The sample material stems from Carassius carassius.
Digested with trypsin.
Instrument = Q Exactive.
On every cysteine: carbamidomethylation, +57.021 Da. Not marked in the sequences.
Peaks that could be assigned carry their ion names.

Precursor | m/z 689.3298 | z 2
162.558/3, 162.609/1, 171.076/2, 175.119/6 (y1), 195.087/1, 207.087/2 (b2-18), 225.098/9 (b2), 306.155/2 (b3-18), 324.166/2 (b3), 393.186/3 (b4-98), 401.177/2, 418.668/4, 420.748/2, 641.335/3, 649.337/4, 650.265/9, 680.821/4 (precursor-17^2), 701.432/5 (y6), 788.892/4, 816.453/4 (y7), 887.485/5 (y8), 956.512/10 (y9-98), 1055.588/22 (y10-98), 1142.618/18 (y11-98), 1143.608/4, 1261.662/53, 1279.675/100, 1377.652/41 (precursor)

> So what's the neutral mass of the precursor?
With 1.00728 as the proton mass, (m/z − 1.00728) × 2 = 1376.645 Da.

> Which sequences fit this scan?
HSVS(+79.97)ADNLTVVR
Confidence: confident

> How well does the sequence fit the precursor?
The error is +0.1 ppm relative to the theoretical m/z of 689.3297.

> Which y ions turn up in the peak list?
y1, y6, y7 and y8.

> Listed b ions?
b2 and b3.

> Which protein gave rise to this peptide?
Cyclin-Y-like isoform X1 (LOC113042239, A0A6P6J930, Carassius auratus), residues 339 to 350.